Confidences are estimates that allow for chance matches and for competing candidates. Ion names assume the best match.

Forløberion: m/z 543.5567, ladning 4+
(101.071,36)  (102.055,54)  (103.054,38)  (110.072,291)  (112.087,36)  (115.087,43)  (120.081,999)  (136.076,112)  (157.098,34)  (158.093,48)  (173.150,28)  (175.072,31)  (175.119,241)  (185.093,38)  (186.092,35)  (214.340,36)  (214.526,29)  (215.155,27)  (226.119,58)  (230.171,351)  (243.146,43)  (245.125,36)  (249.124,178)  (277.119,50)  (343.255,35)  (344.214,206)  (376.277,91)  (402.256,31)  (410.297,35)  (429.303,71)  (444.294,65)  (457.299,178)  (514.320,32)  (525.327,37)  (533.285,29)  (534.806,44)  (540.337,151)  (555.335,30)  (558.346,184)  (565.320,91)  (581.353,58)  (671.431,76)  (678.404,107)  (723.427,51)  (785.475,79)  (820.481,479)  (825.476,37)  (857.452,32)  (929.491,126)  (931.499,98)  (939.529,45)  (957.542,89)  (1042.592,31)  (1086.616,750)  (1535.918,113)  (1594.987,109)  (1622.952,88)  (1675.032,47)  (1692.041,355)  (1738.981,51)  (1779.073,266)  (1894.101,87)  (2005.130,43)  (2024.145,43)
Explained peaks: 175.119 is y(1) | 444.294 is y(4) | 581.353 is y(5) | 723.427 is y(7) | 820.481 is y(8) | 957.542 is y(9) | 344.214 is b(1) | 457.299 is b(2) | 558.346 is b(3) | 671.431 is b(4) | 785.475 is b(5) | 1086.616 is b(8) | 158.093 is y(1)-NH3 | 540.337 is b(3)-H2O | 429.303 is a(2) | 157.098 is internal GV | 226.119 is internal PQ | 533.285 is internal PAAHGV | 101.071 is imm Q | 110.072 is imm H | 112.087 is imm R-NH3 | 120.081 is imm F | 230.171 is cleaved tag
Candidate: (+229.16)-NITLNFGPQHPAAHGVLR [99%]
PTMs: a TMT 6/10/11-plex tag on the N-terminus
Theoretical neutral mass: 2170.1962 Da
Mass error: +0.7 ppm
Bond coverage: 12 of 17
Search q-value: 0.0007
From protein: NADH dehydrogenase [ubiquinone] iron-sulfur protein 2, mitochondrial (NDUFS2, O75306)
Position in protein: 79-96
Organism: Homo sapiens
Order not fixed by the main ion series: F6-P8, G15-L17

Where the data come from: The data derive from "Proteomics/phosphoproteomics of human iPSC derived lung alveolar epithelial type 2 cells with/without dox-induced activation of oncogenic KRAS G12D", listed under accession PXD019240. The origin of the sample is Homo sapiens. Recorded for this sample: strain: iPSC line with NKX2-1 GFP and SFTPC tdTomato reporters; material: iPSC-derived alveolar epithelial type 2 cells; genotype: doxycycline-inducible KRAS G12D in AAVS1; extract: whole proteome; tmt mix: doxycycline vs vehicle. Proteins were subjected to digestion with trypsin. These spectra were measured on Q Exactive HF-X. Charge deconvolution was applied to those fragments whose charge was readable.